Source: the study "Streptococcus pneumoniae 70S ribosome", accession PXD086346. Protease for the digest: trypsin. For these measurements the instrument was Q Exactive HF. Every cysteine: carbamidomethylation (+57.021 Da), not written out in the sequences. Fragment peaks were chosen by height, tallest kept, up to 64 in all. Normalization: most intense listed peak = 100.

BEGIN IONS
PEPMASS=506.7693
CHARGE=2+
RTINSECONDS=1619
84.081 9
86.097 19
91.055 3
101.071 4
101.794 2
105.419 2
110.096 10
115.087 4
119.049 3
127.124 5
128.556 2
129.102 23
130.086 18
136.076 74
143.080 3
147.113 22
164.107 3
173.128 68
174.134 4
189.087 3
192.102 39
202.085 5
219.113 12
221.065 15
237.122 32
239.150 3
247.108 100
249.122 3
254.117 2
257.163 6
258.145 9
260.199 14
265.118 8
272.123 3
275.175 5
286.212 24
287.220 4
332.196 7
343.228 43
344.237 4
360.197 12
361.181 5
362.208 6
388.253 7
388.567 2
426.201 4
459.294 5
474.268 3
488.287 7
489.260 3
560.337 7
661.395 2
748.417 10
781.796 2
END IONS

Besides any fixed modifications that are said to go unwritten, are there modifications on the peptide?
No, none.

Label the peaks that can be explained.
84.08 = K-NH3 immonium | 86.10 = L/I immonium | 101.07 = Q immonium | 129.10 = y1-H2O | 130.09 = y1-NH3 | 136.08 = Y immonium | 147.11 = y1 | 189.09 = int TS | 237.12 = a2 | 247.11 = b2-H2O | 257.16 = y2-H2O | 258.15 = y2-NH3 | 265.12 = b2 | 275.18 = y2 | 388.25 = y3 | 459.29 = y4 | 560.34 = y5 | 661.40 = y6 | 748.42 = y7

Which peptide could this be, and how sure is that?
{"YTSTTALQK": "very high"}